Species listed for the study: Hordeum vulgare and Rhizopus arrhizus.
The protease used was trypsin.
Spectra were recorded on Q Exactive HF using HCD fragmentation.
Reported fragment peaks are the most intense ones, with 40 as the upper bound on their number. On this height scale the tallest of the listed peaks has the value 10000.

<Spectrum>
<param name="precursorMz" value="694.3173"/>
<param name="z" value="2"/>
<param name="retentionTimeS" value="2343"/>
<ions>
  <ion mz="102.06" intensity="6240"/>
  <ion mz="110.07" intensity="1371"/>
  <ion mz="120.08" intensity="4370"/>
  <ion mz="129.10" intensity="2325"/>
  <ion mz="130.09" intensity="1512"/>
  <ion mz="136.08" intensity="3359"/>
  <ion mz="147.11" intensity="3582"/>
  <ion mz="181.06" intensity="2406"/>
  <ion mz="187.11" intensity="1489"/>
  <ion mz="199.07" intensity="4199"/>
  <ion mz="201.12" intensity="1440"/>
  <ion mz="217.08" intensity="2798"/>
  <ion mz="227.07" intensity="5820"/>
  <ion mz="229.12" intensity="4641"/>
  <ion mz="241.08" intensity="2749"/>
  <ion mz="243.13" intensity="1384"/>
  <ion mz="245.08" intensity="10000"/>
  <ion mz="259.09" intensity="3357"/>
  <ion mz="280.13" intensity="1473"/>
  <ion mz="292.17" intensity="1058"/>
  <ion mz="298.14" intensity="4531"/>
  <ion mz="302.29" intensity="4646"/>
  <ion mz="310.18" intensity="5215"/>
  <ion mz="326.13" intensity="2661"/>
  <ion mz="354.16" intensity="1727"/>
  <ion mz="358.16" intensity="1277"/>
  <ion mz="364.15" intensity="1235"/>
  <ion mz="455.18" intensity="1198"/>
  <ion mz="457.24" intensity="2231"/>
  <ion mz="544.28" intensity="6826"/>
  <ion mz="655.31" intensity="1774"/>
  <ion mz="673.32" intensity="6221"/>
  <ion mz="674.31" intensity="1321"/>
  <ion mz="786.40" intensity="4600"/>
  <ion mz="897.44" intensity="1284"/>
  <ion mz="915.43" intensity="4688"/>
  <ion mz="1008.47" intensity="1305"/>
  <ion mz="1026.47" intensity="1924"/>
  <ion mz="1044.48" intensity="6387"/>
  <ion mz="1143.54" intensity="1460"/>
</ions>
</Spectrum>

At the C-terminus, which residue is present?
Lysine, written K.

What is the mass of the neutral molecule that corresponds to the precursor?
1386.620 Da, which is the difference m/z − 1.00728 multiplied by 2.

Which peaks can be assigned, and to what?
m/z 147.11: y1 +K
m/z 310.18: y2 +Y
m/z 457.24: y3 +F
m/z 544.28: y4 +S
m/z 673.32: y5 +E
m/z 786.40: y6 +L
m/z 915.43: y7 +E
m/z 1044.48: y8 +E
m/z 1143.54: y9 +V
m/z 245.08: b2 +ED
m/z 129.10: y1-H2O
m/z 130.09: y1-NH3
m/z 292.17: y2-H2O
m/z 655.31: y5-H2O
m/z 897.44: y7-H2O
m/z 1026.47: y8-H2O
m/z 227.07: b2-H2O
m/z 326.13: b3-H2O
m/z 455.18: b4-H2O
m/z 102.06: a1
m/z 217.08: a2
m/z 201.12: int VE-CO
m/z 229.12: int VE
m/z 241.08: int EE-H2O
m/z 243.13: int EL
m/z 259.09: int EE
m/z 358.16: int VEE
m/z 364.15: int ESF
m/z 120.08: immonium F
m/z 136.08: immonium Y

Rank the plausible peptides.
{"EDVEELESFYK": "99%"}

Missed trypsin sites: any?
No, none.

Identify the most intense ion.
m/z 245.08 = b2; the first 2 residues (ED), charge 1+.

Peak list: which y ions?
y1, y2, y3, y4, y5, y6, y7, y8 and y9.

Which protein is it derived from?
Fructose-1,6-bisphosphatase (G6F51_010528, A0A9P7C5T8, Rhizopus oryzae), residues 325 to 335.